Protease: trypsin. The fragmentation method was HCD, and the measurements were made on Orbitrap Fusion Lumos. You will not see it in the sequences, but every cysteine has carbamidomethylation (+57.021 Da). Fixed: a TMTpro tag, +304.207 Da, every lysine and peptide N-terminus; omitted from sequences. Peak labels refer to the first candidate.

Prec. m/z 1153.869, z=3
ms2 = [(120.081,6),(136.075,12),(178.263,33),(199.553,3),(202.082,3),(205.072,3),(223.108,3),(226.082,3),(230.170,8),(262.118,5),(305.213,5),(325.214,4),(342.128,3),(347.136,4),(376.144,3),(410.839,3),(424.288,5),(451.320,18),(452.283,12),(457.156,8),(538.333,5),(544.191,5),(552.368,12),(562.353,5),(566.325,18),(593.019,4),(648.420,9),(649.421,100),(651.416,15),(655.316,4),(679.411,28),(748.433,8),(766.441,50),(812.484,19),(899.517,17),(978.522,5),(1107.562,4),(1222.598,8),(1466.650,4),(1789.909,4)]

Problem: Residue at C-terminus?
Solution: K = lysine.

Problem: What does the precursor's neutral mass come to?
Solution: Subtract 1.00728 from the m/z and multiply the result by 3: 3458.585 Da.

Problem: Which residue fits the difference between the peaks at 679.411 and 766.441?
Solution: Delta = 87.030; match: serine (S) (residue mass 87.032).

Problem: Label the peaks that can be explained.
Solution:
451.320  y1
552.368  y2
649.421  y3
325.214  y3^2
812.484  y4
899.517  y5
452.283  b1
566.325  b2
679.411  b3
766.441  b4
978.522  b6
1107.562  b7
1222.598  b8
748.433  b4-H2O
1466.650  b11-NH3
424.288  a1
538.333  a2
651.416  a3
202.082  SN internal
262.118  FN internal
342.128  PDE internal
376.144  SSNS internal
457.156  PDED internal
544.191  PDEDS internal
120.081  imm. F
136.075  imm. Y
305.213  whole tag

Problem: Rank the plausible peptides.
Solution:
#1 FNISPDEDSSSYSSNSDFNYSYPTK (99%)

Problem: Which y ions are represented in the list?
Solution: y1, y2, y3, y4 and y5.

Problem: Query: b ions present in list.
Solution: b1, b2, b3, b4, b6, b7 and b8.